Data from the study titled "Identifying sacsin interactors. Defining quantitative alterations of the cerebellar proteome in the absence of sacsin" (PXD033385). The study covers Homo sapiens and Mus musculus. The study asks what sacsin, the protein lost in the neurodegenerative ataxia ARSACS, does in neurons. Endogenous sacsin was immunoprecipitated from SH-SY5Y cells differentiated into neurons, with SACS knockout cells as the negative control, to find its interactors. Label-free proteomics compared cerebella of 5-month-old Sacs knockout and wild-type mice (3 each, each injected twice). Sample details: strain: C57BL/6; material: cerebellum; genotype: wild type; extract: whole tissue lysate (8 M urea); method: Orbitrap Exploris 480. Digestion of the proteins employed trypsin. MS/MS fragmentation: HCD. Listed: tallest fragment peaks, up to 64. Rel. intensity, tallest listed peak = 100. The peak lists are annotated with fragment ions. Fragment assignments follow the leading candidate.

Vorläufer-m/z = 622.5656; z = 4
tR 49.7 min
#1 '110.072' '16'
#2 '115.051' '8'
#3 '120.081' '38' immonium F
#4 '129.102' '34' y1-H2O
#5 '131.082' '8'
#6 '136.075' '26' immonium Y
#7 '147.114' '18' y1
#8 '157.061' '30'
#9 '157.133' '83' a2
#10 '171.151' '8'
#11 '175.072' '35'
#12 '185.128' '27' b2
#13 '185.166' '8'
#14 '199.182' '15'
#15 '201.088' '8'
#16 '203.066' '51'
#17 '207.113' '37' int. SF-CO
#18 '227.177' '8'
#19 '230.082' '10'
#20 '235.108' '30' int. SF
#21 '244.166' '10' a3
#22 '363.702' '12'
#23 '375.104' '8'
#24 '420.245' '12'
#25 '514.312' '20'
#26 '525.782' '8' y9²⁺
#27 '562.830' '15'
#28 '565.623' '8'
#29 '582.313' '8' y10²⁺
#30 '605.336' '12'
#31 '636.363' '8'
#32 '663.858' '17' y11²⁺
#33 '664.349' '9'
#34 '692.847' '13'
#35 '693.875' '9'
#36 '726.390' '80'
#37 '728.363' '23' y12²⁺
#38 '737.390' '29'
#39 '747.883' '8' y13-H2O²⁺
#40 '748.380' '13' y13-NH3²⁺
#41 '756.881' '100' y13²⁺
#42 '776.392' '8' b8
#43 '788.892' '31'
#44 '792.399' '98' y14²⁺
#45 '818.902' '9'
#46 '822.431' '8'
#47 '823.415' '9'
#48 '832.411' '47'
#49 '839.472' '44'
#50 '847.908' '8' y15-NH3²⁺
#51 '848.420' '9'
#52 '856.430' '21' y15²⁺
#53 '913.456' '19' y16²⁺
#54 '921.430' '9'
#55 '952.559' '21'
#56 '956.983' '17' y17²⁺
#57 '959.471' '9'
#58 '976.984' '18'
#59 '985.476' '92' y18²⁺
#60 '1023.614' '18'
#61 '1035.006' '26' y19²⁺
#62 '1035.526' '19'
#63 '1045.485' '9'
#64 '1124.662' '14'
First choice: AISFVGSNQAGEYIFERGSRNGK
Posterior probability: 99%
Elemental formula: C108H167N33O35; Calculated monoisotopic mass: 2486.2302 Da; Share of listed intensity explained: 52%; Bonds covered: 13 of 22; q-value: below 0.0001; Protein match: Methylmalonate-semialdehyde/malonate-semialdehyde dehydrogenase [acylating], mitochondrial (Aldh6a1, Q9EQ20); Organism: Mus musculus; Measured neutral mass: 2486.233 Da; Stretches of unproven order: A1-I2, S3-F4, F15-G22